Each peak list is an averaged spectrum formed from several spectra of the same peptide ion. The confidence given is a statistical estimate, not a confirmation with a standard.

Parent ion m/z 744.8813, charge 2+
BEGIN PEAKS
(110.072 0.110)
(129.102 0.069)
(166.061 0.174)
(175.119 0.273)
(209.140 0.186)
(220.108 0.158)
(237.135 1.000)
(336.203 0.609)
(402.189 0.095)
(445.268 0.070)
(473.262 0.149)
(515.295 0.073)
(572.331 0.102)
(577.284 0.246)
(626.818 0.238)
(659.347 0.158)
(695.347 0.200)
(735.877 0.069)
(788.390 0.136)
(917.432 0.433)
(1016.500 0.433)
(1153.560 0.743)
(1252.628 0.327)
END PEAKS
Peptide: VHVHVEEGSPKDR
Certainty: 99%
Modifications: none | Protein: Universal stress protein F (uspF, P37903) | Location: 86-98 | Residues whose order the peaks leave open: G8-S9, P10-D12
Annotated peaks: y1 (175.12), y4 (515.30), y6 (659.35), y7 (788.39), y8 (917.43), y9 (1016.50), y10 (1153.56), y10^2 (577.28), y11 (1252.63), y11^2 (626.82), y12^2 (695.35), b2 (237.14), b3 (336.20), b4 (473.26), b5 (572.33), a2 (209.14), a4 (445.27), p-H2O^2 (735.88), H immonium (110.07)

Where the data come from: Taxon: Escherichia coli. The experiment used HCD for fragmentation.